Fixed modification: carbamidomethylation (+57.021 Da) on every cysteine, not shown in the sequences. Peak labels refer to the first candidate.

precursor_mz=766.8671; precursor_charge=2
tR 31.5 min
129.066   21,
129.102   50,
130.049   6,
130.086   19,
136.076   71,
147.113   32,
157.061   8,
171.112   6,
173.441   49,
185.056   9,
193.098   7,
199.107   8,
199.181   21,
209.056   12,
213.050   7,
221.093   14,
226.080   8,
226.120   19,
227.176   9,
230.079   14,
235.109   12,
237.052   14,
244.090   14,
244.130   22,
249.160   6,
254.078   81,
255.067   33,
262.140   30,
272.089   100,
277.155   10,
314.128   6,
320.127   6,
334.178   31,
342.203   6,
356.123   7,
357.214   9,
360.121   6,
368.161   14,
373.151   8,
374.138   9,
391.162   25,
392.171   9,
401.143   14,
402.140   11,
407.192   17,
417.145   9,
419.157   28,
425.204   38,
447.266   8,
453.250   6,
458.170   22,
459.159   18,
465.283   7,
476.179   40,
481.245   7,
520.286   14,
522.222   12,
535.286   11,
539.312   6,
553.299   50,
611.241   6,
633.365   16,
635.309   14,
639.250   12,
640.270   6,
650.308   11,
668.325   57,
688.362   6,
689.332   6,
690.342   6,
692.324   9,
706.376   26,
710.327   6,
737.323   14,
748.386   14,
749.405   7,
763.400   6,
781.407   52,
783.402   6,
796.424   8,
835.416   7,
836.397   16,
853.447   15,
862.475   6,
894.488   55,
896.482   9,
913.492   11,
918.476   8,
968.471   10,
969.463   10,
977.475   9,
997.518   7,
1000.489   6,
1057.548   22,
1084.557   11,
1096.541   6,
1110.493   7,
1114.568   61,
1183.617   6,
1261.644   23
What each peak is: 147.113 [y1 +K], 262.140 [y2 +D], 425.204 [y3 +Y], 553.299 [y4 +K], 668.325 [y5 +D], 781.407 [y6 +I], 894.488 [y7 +L], 1057.548 [y8 +Y], 1114.568 [y9 +G], 1261.644 [y10 +F], 157.061 [b1 +(ac)-N], 272.089 [b2 +D], 419.157 [b3 +F], 476.179 [b4 +G], 129.102 [y1-18], 130.086 [y1-17], 244.130 [y2-18], 407.192 [y3-18], 535.286 [y4-18], 650.308 [y5-18], 763.400 [y6-18], 254.078 [b2-18], 401.143 [b3-18], 458.170 [b4-18], 129.066 [a1], 244.090 [a2], 391.162 [a3], 193.098 [int GY-28], 199.181 [int LI-28], 221.093 [int GY], 227.176 [int LI], 249.160 [int YL-28], 277.155 [int YL], 320.127 [int DFG], 334.178 [int GYL], 342.203 [int LID], 357.214 [int IDK], 368.161 [int FGY], 481.245 [int FGYL], 522.222 [int DKYD], 136.076 [imm. Y]
Best hit: (ac)-NDFGYLIDKYDK (confidence 45%); (ac)-NDFGYIIDKYDK (confidence 45%)
Neutral mass: 1531.720 Da

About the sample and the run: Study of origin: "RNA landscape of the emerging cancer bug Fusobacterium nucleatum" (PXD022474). Sample organism: Fusobacterium nucleatum subsp. nucleatum ATCC 23726. The sample: strain: ATCC 23726. Cleavage enzyme: trypsin. Fragmentation was carried out by HCD, with Orbitrap Fusion as the instrument.